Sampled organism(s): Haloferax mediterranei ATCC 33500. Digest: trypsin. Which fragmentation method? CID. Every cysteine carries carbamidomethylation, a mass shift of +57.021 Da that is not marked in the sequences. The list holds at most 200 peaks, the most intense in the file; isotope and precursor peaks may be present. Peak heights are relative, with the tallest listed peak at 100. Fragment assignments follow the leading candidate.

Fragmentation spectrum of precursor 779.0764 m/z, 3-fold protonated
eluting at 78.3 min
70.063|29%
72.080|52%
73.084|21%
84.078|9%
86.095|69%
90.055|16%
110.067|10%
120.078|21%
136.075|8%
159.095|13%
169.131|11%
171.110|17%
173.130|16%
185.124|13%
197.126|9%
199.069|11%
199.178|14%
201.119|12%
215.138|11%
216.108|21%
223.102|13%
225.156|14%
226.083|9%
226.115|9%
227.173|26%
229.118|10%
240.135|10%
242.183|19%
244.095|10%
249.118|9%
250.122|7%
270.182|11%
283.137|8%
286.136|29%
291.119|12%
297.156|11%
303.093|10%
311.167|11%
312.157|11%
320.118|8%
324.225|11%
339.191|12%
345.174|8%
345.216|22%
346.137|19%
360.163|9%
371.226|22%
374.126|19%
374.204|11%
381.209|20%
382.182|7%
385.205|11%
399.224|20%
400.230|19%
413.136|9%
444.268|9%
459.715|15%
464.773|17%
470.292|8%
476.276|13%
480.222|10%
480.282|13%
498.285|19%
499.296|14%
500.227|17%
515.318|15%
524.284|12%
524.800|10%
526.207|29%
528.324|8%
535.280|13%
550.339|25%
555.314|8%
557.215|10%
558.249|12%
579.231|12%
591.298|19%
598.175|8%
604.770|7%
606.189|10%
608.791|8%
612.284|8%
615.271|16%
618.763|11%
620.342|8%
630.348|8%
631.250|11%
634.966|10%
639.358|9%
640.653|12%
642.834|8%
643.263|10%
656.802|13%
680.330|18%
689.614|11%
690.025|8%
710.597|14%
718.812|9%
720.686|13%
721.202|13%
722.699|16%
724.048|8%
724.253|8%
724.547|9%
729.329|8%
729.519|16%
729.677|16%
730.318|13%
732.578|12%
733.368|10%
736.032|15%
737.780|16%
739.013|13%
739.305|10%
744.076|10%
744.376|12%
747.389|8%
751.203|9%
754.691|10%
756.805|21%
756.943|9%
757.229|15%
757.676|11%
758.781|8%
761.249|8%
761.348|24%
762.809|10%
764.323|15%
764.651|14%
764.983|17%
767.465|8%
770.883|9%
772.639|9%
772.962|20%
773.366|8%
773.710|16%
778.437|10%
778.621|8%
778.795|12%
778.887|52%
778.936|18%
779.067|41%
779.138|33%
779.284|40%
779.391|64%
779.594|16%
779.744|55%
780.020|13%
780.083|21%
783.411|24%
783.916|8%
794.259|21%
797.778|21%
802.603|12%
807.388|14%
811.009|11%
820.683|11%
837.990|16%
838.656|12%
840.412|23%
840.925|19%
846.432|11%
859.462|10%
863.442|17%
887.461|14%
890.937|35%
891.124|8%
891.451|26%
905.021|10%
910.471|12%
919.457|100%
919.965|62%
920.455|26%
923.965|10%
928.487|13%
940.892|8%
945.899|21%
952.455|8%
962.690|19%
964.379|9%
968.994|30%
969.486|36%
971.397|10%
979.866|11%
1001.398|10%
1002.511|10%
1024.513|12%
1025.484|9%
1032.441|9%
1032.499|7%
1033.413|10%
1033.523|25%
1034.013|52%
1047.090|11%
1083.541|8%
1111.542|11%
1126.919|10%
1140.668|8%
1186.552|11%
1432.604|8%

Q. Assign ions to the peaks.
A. y4 at 550.339, y7 +PED at 891.451, y8^2+ +R at 524.284, y12^2+ at 733.368, y14^2+ +DV at 840.412, y15^2+ +T at 890.937, y16^2+ +G at 919.457, y17^2+ +V at 968.994, y18^2+ +E at 1033.523, y20^2+ +GV at 1111.542, b2 +LG at 171.110, b3 +V at 270.182, b4 +E at 399.224, b5 +V at 498.285, b6 +G at 555.314, b19^2+ at 1024.513, y16-CH4SO^2+ at 887.461, y16-H2O^2+ at 910.471, b4-H2O at 381.209, b5-H2O at 480.282, a3 at 242.183, a4 at 371.226, precursor^3+ at 779.067, internal GVE at 286.136, internal GVEV at 385.205, imm. P at 70.063, imm. V at 72.080, imm. L/I at 86.095, imm. Y at 136.075, y16^2+ isotope at 919.965

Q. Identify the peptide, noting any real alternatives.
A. {"LGVEVGTDVTM[+15.9949]GIRPEDVYLR": "near certain, 99%"}

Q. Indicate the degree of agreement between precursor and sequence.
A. The m/z calculates to 779.0703, so the error is +7.9 ppm.

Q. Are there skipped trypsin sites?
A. None present.